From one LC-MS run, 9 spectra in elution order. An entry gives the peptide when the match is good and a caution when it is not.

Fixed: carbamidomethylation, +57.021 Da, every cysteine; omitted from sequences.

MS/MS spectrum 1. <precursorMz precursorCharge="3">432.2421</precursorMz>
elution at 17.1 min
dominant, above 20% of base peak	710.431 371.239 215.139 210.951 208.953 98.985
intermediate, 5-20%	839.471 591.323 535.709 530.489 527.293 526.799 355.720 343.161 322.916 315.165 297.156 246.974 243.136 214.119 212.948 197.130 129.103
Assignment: LEGGVEPNKPVR
Est. probability: 0.90
Intensity explained: 50%
Backbone bonds with an ion: 5 of 11
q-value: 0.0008
From protein: Exotoxin A (eta, P11439)
Residues whose order the peaks leave open: G3-V5, P7-K9, P10-R12
Fragment ions:
- y(3) +PVR, 371.239
- y(6) +PNK, 710.431
- y(6)²⁺, 355.720
- y(7) +E, 839.471
- y(10)²⁺ +GGV, 526.799
- y(11)²⁺ +E, 591.323
- b(2) +LE, 243.136
- a(2), 215.139
- internal PV, 197.130
- internal GGV, 214.119
- internal EGGV, 343.161

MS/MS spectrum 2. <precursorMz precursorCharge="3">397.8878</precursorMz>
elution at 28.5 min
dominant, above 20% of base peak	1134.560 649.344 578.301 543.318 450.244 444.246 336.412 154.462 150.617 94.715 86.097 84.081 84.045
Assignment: KSDIVAQFQR
Est. probability: 0.90
Intensity explained: 76%
Backbone bonds with an ion: 4 of 9
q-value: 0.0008
From protein: Small ribosomal subunit protein uS15 (rpsO, A0A0A5JEH3)
Residues whose order the peaks leave open: K1-I4, F8-R10
Fragment ions:
- y(3) +FQR, 450.244
- y(4) +Q, 578.301
- y(5) +A, 649.344
- b(4), 444.246
- b(5) +V, 543.318
- immonium Q-NH3, 84.045
- immonium K-NH3, 84.081
- immonium L/I, 86.097

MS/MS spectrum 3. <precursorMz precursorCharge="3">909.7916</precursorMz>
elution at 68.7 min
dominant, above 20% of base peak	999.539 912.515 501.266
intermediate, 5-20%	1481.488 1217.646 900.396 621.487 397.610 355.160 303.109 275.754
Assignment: SQQAADVKDPQEAAAFASGLLQPGAEK
Est. probability: 0.60
Fragment ions:
- y(5), 501.266
- y(9), 912.515
- y(10) +S, 999.539
- y(12) +FA, 1217.646
- internal PQE, 355.160

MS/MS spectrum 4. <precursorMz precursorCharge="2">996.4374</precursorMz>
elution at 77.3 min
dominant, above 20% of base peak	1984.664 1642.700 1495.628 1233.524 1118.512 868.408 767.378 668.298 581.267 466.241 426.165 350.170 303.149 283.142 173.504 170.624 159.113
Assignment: SVYFDFDSYTVSDQYR
Est. probability: 0.99
Intensity explained: 74%
Backbone bonds with an ion: 8 of 15
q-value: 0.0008
From protein: Peptidoglycan-associated lipoprotein (pal, A0A0D6FYA9)
Residues whose order the peaks leave open: S1-Y3, D5-F6, S8-Y9, T10-V11, Q14-R16
Fragment ions:
- y(3) +QYR, 466.241
- y(4) +D, 581.267
- y(5) +S, 668.298
- y(7) +TV, 868.408
- y(9) +SY, 1118.512
- y(10) +D, 1233.524
- y(12) +DF, 1495.628
- y(13) +F, 1642.700
- b(3) +SVY, 350.170
- a(2), 159.113
- internal YFD, 426.165

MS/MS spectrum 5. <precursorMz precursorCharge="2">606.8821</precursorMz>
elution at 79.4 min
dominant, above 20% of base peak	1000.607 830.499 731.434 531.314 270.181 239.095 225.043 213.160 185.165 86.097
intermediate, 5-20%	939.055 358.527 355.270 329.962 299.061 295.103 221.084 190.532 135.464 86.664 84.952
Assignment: LVGLVSIGDLVK
Est. probability: 0.90
Intensity explained: 67%
Backbone bonds with an ion: 5 of 11
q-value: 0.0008
Residues whose order the peaks leave open: L1-V2, S6-I7, G8-K12
Fragment ions:
- y(5), 531.314
- y(7) +SI, 731.434
- y(8) +V, 830.499
- y(10) +GL, 1000.607
- b(2) +LV, 213.160
- b(3) +G, 270.181
- a(2), 185.165
- immonium L/I, 86.097

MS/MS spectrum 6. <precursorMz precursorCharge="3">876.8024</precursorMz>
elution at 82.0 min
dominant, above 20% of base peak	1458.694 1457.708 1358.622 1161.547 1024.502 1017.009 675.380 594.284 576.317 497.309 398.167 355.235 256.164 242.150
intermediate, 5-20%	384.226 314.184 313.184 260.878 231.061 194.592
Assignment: AALQLVPNADLTLFHAYDVPFQGK
Est. probability: 0.90
Intensity explained: 76%
Backbone bonds with an ion: 8 of 23
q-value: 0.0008
Residues whose order the peaks leave open: A1-L3, P7-F14, A16-D18, P20-K24
Fragment ions:
- y(5), 576.317
- y(6) +V, 675.380
- y(9) +AYD, 1024.502
- y(10) +H, 1161.547
- y(18)²⁺, 1017.009
- b(3) +AAL, 256.164
- b(4) +Q, 384.226
- b(5) +L, 497.309
- y(3)-H2O, 314.184
- internal LQ, 242.150
- internal ALQ, 313.184
- internal LQL, 355.235
- internal PNAD, 398.167

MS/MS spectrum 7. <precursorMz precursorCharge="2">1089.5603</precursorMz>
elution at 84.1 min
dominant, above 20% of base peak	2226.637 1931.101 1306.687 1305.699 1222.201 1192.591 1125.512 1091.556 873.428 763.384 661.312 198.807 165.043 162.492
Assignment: AM(ox)LEDIAILTGATVISEETGK
Est. probability: 0.60
Fragment ions:
- y(7), 763.384
- y(11), 1091.556
- y(12) +T, 1192.591
- y(13) +L, 1305.699
- b(8), 873.428

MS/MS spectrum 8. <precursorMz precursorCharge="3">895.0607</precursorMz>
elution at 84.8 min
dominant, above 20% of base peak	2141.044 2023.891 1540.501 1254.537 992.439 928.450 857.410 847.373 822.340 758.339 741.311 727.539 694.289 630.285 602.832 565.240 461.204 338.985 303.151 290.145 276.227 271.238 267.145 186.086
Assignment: ANYPFTDTGVESFFDAVQEQM(ox)DR
Est. probability: 0.90
Intensity explained: 61%
Backbone bonds with an ion: 8 of 22
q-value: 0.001
Residues whose order the peaks leave open: A1-N2, Y3-F13, F14-D15, Q20-M21, D22-R23
Fragment ions:
- y(2) +DR, 290.145
- y(4) +QM(ox), 565.240
- y(5) +E, 694.289
- y(6) +Q, 822.340
- y(7)²⁺ +V, 461.204
- y(8) +A, 992.439
- y(10) +FD, 1254.537
- b(2) +AN, 186.086
- y(5)-CH4SO, 630.285
- y(6)-CH4SO, 758.339
- y(7)-CH4SO, 857.410
- y(8)-CH4SO, 928.450

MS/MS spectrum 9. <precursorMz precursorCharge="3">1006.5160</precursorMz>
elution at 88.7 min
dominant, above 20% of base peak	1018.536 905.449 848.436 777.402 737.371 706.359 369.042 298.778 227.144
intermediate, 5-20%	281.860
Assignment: NHCVILPDADPEVALNQLLGAAFGAAGQR
Est. probability: 0.60
Fragment ions:
- y(7), 706.359
- y(8) +A, 777.402
- y(9) +A, 848.436
- y(10) +G, 905.449
- y(11) +L, 1018.536
- b(6), 737.371

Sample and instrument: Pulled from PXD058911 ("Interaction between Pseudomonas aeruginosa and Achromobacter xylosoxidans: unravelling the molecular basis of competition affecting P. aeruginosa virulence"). The study covers Pseudomonas aeruginosa and Achromobacter xylosoxidans. The study examines how interaction with Achromobacter xylosoxidans reduces the virulence of Pseudomonas aeruginosa, using label-free proteomics. The peptides come from proteins digested with trypsin. Which instrument? Q Exactive HF.